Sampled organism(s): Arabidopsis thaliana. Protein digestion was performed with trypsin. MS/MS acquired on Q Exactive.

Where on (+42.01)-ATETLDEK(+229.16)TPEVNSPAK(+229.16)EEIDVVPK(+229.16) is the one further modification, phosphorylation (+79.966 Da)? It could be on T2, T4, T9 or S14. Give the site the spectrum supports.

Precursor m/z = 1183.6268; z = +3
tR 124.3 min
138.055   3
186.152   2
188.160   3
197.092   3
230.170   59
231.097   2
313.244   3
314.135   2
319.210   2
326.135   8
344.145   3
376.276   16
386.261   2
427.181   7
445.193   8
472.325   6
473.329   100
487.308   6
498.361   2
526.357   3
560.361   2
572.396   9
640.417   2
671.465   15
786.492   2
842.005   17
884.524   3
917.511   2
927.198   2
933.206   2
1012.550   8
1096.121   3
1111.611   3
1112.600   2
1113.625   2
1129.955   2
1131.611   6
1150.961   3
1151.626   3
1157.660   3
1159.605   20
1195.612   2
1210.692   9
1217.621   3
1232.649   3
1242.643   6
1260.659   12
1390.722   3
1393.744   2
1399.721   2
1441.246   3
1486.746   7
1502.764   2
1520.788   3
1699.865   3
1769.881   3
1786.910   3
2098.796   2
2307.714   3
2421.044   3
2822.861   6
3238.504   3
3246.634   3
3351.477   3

Position of the modification: S14. Written out: (+42.01)-ATETLDEK(+229.16)TPEVNS(+79.97)PAK(+229.16)EEIDVVPK(+229.16). Placement on S14 fits b9 at 1260.659, b11 at 1486.746 and b13 at 1699.865; placement on T9 does not. b4 at 445.193, b8 at 1159.605 and b9 at 1260.659: consistent with S14, not with T4. S14 accounts for b4 at 445.193, b8 at 1159.605 and b9 at 1260.659, which T2 cannot do.

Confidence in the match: 99%
Annotated peaks: b2-H2O (197.092), intact tag (230.170), int. TE (231.097), b3-H2O (326.135), b3 (344.145), y1 (376.276), b4-H2O (427.181), b4 (445.193), y2 (473.329), int. EK(+229.16) (487.308), int. PAK(+229.16) (526.357), y3 (572.396), y4 (671.465), y5 (786.492), y11++ (842.005), y16-H3PO4++ (1096.121), a8 (1131.611), prec-H3PO4+++ (1150.961), y8 (1157.660), b8 (1159.605), a9 (1232.649), b9-H2O (1242.643), b9 (1260.659), b21-H3PO4++ (1390.722), b11 (1486.746), b13 (1699.865)